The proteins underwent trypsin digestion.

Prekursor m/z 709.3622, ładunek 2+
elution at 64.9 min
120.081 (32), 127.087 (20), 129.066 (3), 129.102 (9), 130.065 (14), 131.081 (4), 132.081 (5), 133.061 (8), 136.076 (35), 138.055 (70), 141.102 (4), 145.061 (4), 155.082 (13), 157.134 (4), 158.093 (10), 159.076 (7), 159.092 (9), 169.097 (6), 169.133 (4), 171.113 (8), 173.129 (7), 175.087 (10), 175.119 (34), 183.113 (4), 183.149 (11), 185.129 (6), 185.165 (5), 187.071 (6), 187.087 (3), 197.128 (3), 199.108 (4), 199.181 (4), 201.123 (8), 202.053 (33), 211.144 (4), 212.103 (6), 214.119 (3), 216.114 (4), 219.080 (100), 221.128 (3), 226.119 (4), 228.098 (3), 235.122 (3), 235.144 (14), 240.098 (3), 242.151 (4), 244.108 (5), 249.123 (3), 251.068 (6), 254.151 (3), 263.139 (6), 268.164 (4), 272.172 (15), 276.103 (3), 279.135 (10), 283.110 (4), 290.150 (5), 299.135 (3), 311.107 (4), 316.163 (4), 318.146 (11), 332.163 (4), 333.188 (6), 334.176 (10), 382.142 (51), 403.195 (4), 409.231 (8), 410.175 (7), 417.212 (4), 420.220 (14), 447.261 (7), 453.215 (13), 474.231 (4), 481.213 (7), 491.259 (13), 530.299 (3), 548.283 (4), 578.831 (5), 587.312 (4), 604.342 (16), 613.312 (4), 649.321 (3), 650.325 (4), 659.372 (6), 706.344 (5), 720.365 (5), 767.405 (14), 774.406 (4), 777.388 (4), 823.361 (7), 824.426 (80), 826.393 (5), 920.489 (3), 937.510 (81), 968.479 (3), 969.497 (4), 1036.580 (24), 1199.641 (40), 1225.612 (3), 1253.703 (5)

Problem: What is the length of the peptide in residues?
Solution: It contains 13 residues.

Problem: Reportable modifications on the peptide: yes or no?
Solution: Yes: oxidation on M2.

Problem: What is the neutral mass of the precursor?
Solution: Neutral mass = 2 × (m/z − 1.00728) = 1416.710 Da.

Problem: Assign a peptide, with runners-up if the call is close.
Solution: AM(+15.99)YVLGYLASTGR
Match probability: 0.99

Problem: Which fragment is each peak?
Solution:
b2+: 219.080
y9+: 937.510
y8+: 824.426
b3+: 382.142
y11+: 1199.641
immonium Y: 136.076
y1+: 175.119
y10+: 1036.580
y6+: 604.342
y7+: 767.405
y4+: 420.220
int(YV-CO): 235.144
b2-CH4SO+: 155.082
y5+: 491.259
a4+: 453.215
b3-CH4SO+: 318.146
y1-NH3+: 158.093
int(LGY): 334.176
int(LG): 171.113
int(M(+15.99)YV): 410.175
b4+: 481.213
int(AS): 159.076
int(LGYL): 447.261
int(YV): 263.139
y3+: 333.188
int(LA): 185.129
y4-NH3+: 403.195
int(M(+15.99)Y-CO): 283.110
b4-CH4SO+: 417.212
int(M(+15.99)Y): 311.107
int(LA-CO): 157.134
y3-NH3+: 316.163
y5-NH3+: 474.231
y6-NH3+: 587.312
int(AS-CO): 131.081
y9-NH3+: 920.489
b5-CH4SO+: 530.299

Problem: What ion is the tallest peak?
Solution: The ion observed at m/z 219.080 is b2+. It represents the first 2 residues (AM), charge 1+.

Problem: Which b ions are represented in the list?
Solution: b2, b3 and b4.